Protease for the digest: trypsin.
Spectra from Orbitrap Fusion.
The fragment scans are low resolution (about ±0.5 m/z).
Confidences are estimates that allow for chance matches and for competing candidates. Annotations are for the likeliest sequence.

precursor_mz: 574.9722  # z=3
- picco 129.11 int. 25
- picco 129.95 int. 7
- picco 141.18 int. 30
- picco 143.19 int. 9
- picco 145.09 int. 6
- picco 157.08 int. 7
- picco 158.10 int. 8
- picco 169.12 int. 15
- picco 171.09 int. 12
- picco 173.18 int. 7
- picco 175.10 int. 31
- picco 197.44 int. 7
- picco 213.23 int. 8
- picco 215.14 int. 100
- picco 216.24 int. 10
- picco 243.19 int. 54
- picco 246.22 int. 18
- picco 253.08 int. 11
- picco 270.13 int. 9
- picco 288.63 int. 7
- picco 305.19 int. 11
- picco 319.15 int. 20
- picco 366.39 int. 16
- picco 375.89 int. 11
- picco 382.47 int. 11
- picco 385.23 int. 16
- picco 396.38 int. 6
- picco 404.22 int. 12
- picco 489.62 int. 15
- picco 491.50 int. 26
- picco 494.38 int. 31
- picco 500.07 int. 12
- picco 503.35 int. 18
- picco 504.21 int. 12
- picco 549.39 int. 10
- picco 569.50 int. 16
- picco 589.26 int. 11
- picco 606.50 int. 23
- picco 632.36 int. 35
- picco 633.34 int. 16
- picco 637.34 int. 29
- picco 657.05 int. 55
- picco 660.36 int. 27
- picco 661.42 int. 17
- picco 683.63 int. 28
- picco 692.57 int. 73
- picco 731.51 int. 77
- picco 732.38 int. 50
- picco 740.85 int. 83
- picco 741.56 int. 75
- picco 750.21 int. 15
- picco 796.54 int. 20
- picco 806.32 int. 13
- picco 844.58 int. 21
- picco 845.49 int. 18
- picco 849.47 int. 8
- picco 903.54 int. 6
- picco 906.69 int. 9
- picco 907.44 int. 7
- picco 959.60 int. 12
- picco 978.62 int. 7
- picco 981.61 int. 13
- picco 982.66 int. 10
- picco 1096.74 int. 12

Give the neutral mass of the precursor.
Neutral mass: 1721.895 Da; formula: (m/z − 1.00728) × 3.

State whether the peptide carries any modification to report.
Negative.

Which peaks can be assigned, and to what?
y1 = 175.10, y3 = 404.22, y4 = 503.35, y5 = 632.36, y6 = 731.51, y7 = 844.58, y8 = 981.61, y8 2+ = 491.50, y9 = 1096.74, y10 2+ = 606.50, y11 2+ = 657.05, y12 2+ = 692.57, y13 2+ = 740.85, b2 = 243.19, b12 2+ = 660.36, y1-H2O = 157.08, y1-NH3 = 158.10, y14-H2O 2+ = 796.54, a2 = 215.14, y6 2+ or y9 3+ = 366.39, y13 3+ or b5-H2O = 494.38, y5 isotope = 633.34, y8 isotope = 982.66

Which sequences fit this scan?
IEPATDDHLVEVTKR
Chance of being right: 0.99

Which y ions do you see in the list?
y1, y3, y4, y5, y6, y7, y8, y9, y10, y11, y12 and y13.